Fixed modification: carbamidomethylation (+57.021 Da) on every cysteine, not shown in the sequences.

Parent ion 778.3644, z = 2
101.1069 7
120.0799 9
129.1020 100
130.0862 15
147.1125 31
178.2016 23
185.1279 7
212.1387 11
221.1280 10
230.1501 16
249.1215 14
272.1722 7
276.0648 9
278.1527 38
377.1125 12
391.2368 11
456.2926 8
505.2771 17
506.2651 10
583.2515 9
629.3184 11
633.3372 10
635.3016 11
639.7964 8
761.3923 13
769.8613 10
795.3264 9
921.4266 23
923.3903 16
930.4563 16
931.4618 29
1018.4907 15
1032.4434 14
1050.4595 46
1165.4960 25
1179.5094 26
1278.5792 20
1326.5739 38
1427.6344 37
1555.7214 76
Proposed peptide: KTFEECQQNLMK (99%)
Modifications: only the fixed ones
Formula: C65H106N18O22S2
Monoisotopic mass: 1554.7170 Da
Intensity explained: 83%
Cleavages seen: 11 of 11
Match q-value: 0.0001
Residues whose order the peaks leave open: none
Peak annotations:
a1 101.1069
F immonium 120.0799
y1-18 129.1020
y1-17 130.0862
y1 147.1125
b2-18 212.1387
TF-28 internal 221.1280
b2 230.1501
TF internal 249.1215
y2 278.1527
y3 391.2368
y4 505.2771
b4 506.2651
b9^2 583.2515
y5 633.3372
b5 635.3016
b10^2 639.7964
y6 761.3923
prec-17^2 769.8613
b6 795.3264
y7 921.4266
b7 923.3903
y8-18 1032.4434
y8 1050.4595
b9 1165.4960
y9 1179.5094
b10 1278.5792
y10 1326.5739
y11 1427.6344
prec 1555.7214

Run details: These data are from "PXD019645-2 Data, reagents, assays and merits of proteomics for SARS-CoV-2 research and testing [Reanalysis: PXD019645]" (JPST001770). The study provides deep-scale proteomes of cell lines used in SARS-CoV-2 research (Calu-3, Caco-2, ACE2-transfected A549 and Vero E6) and follows proteome changes in Vero E6 cells on viral infection. It also builds spectral libraries for DIA and PRM assays of SARS-CoV-2 proteins. enzyme=trypsin. Measured on Orbitrap Fusion Lumos.